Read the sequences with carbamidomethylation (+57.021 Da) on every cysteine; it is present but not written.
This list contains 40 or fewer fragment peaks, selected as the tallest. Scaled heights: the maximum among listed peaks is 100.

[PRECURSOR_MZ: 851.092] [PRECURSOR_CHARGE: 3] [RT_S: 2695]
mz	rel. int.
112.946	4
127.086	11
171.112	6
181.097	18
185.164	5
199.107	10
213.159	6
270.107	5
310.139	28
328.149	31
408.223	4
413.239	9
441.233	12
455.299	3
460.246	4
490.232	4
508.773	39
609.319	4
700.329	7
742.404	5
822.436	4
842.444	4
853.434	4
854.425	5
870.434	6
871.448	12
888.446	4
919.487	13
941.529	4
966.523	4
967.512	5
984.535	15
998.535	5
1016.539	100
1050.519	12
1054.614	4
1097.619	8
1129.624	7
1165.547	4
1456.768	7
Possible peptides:
  (+43.01)-DKTLNINFFIHDPITGEQYSR (speculative)
  DK(+43.01)TLNINFFIHDPITGEQYSR (speculative)
The site of the modification is ambiguous.
Neutral mass: 2550.254 Da
Identified fragments, taking the likeliest candidate: 1050.519: y9 | 1165.547: y10 | 842.444: b7 | 270.107: b2-NH3

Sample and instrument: Derived from Streptomyces coelicolor. The sample: strain: M145; material: mycelium cells; medium: TSB with 50 mM glucose; time: log phase, 2 days. Proteolysis was carried out with trypsin. Instrument = Q Exactive HF-X; fragmentation = HCD.